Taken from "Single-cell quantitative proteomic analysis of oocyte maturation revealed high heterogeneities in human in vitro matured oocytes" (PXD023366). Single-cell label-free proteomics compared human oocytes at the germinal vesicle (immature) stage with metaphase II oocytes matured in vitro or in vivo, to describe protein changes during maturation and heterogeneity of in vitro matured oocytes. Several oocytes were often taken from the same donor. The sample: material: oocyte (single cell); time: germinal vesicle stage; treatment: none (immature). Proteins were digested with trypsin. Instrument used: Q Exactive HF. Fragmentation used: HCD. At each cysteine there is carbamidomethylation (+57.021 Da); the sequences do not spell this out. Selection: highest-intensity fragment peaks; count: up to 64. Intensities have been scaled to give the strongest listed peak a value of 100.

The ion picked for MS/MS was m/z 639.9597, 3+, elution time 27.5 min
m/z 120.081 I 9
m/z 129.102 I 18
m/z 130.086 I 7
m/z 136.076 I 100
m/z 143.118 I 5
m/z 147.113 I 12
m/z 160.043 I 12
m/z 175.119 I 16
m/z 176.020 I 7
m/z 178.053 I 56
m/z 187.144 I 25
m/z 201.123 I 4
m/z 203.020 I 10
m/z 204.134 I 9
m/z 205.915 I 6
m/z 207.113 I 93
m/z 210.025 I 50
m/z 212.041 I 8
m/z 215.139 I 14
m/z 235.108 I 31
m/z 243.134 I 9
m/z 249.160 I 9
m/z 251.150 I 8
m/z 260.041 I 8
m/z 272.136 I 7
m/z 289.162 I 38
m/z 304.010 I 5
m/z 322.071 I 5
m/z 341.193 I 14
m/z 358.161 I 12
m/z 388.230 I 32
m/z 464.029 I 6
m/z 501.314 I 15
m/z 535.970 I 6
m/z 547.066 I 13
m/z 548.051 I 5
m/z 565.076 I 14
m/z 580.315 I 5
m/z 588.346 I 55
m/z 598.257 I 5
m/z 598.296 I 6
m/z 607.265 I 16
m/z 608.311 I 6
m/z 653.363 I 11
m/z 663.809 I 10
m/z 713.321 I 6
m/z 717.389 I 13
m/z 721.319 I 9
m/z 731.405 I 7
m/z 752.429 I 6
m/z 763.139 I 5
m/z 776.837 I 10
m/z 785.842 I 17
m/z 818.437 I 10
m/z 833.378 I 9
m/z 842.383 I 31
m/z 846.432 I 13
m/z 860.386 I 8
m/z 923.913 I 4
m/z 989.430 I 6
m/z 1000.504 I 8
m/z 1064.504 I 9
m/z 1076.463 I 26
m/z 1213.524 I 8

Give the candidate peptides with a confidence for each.
AYLEDLHSEFDEQHGK
Conf.: high, 99%

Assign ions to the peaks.
F immonium = 120.081; y_1-H2O = 129.102; y_1-NH3 = 130.086; Y immonium = 136.076; y_1 = 147.113; y_2 = 204.134; a_2 = 207.113; internal LE-CO = 215.139; b_2 = 235.108; internal LE = 243.134; internal LH = 251.150; y_3 = 341.193; internal LED = 358.161; y_10-H2O++ = 598.257; y_5 = 598.296; y_10++ = 607.265; y_11++ = 663.809; y_6 = 713.321; y_12++ = 721.319; y_13-H2O++ = 776.837; y_13++ = 785.842; y_14-H2O++ = 833.378; y_14++ = 842.383; y_7 = 860.386; y_15++ = 923.913; y_8 = 989.430; y_9 = 1076.463; y_10 = 1213.524

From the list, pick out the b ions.
b2.

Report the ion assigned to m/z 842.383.
The signal at m/z 842.383 is annotated y_14++: the last 14 residues (LEDLHSEFDEQHGK), charge 2+.

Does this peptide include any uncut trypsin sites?
No.